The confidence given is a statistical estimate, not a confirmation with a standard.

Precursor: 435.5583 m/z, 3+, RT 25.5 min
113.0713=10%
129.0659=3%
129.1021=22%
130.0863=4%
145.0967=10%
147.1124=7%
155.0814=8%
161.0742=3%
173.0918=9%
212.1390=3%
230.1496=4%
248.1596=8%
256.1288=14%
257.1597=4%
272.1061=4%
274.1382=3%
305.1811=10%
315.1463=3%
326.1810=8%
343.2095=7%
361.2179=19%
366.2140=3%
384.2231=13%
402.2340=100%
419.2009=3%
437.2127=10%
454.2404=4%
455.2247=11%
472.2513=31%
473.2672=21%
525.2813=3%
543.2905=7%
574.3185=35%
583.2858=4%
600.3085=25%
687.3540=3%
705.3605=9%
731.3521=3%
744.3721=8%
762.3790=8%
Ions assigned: internal GA = 129.07; y1-H2O+ = 129.10; y1-NH3+ = 130.09; internal TA-CO = 145.10; y1+ = 147.11; internal PG = 155.08; internal TA = 173.09; y2-H2O+ = 230.15; y2+ = 248.16; internal PGT = 256.13; b3+ = 257.16; y3+ = 305.18; b4-H2O+ = 326.18; y4-H2O+ = 384.22; y4+ = 402.23; b5-H2O+ = 454.24; b5-NH3+ = 455.22; b5+ = 472.25; y5+ = 473.27; b6-H2O+ = 525.28; b6+ = 543.29; y6+ = 574.32; b7-NH3+ = 583.29; b7+ = 600.31; y7-H2O+ = 687.35; y7+ = 705.36; b8+ = 731.35; y8-H2O+ = 744.37; y8+ = 762.38
Assignment: KGASQAGMTAPGTK 99%
Modified residues: none
Calculated mass: 1303.6554 Da
Share of listed intensity explained: 85%
Protein match: Calponin-1 (CNN1, P51911)
Residues: 212-225
Neutral mass: 1303.653 Da
Residues whose order the peaks leave open: K1-A3, S4-Q5

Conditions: The sample was sourced from Homo sapiens. Fragmented using HCD.